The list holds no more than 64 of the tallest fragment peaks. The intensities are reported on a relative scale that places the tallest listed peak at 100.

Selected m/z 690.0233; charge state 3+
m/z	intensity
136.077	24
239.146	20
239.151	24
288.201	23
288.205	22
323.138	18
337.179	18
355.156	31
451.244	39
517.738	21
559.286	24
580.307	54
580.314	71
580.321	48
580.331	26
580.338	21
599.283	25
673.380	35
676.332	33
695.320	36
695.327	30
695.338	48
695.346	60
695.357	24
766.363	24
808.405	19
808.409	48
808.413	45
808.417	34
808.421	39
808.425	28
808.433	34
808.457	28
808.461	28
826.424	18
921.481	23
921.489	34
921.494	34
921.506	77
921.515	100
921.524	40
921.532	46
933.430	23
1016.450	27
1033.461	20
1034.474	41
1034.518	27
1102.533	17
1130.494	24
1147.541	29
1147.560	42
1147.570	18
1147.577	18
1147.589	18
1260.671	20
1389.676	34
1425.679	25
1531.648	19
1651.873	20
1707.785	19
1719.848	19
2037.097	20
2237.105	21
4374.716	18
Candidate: WPQPEQPNGIILDYEIR
Certainty: firm
Other candidates: nothing close
Precursor mass error: +2.7 ppm
Bonds covered: 7 of 16
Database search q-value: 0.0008
From protein: Ephrin type-B receptor 1 (EPHB1, P54762)
Location: 454-470
Fragment annotation: 288.205 (y_2 +IR); 580.307 (y_4 +YE); 695.338 (y_5 +D); 808.421 (y_6 +L); 921.506 (y_7 +I); 766.363 (b_6); 1034.474 (b_9 +PNG); 1147.560 (b_10 +I); 1260.671 (b_11 +I); 1016.450 (b_9-H2O); 136.077 (immonium Y)

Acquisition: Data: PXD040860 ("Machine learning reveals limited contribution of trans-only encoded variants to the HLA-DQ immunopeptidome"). Material from Homo sapiens was analysed. Recorded for this sample: run type: fraction series; strain: IHW09063; material: HLA-homozygous B lymphoblastoid cells; medium: RPMI with 15% fetal bovine serum and sodium pyruvate; extract: HLA-DQ-bound peptides (SPVL3 antibody affinity eluate); fraction: RP-HPLC fraction 25. Was there a digestion step? No, the peptides were measured without protease treatment. Data were collected on TripleTOF 5600.